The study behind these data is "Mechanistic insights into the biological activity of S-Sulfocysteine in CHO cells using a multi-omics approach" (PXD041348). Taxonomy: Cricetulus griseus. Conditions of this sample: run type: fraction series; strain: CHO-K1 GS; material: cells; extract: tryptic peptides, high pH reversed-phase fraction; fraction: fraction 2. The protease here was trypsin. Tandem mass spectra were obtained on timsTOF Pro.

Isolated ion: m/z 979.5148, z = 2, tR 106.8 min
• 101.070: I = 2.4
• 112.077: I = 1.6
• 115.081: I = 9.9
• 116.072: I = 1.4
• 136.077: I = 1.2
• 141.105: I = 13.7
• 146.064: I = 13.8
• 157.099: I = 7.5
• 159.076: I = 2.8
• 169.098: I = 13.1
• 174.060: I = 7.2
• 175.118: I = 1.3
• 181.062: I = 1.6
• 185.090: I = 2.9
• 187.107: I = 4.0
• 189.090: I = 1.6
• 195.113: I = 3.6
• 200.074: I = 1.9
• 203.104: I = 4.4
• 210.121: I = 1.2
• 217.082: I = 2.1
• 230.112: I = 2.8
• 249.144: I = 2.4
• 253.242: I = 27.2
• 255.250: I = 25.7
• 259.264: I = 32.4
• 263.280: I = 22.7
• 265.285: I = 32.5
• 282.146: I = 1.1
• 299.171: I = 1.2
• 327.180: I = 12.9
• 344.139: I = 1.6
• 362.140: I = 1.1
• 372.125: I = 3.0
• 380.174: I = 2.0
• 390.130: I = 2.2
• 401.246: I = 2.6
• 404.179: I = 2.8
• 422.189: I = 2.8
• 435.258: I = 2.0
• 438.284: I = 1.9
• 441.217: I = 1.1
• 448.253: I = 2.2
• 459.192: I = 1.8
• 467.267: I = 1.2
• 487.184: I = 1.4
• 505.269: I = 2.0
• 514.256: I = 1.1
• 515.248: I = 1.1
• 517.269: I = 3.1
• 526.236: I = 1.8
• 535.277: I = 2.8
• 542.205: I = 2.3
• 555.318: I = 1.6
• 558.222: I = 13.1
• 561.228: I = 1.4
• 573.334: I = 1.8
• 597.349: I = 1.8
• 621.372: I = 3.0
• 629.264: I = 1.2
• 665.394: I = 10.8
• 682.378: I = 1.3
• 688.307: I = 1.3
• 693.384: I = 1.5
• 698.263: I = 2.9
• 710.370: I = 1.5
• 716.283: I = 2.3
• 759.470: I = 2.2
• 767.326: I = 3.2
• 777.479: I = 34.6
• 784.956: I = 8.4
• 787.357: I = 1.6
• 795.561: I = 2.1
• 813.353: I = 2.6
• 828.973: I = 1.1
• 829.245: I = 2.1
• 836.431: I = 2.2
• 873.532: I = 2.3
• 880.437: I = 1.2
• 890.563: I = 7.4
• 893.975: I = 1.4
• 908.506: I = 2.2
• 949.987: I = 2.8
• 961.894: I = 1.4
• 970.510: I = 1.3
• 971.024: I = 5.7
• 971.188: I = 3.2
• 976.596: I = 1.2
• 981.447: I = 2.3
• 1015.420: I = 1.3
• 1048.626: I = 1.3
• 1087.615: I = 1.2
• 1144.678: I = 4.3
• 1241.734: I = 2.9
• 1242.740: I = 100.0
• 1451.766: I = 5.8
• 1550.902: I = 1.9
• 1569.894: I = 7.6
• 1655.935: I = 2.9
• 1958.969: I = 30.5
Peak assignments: 777.479 (y4); 890.563 (y5); 1048.626 (y7); 1242.740 (y9); 665.394 (y10(2+)); 784.956 (y13(2+)); 1655.935 (y14); 174.060 (b1); 390.130 (b3); 487.184 (b4); 558.222 (b5); 629.264 (b6); 716.283 (b7); 813.353 (b8); 981.447 (b10); 759.470 (y4-H2O); 873.532 (y5-NH3); 1550.902 (y13-H2O); 372.125 (b3-H2O); 146.064 (a1); 362.140 (a3); 459.192 (a4); 970.510 (parent-H2O(2+)); 230.112 (internal AAS); 282.146 (internal SPP); 101.070 (immonium Q)
Best candidate: (ac)-MESPAASPPASLPQTK(tmtpro), 99%
Chemical formula: C79[13C]7H141N19[15N]2O28S; Source protein: mitogen-activated protein kinase kinase (Map2k3, A0A8C2N1F2); Position in protein: 1-16; Species: Cricetulus griseus; Precursor neutral mass: 1957.015 Da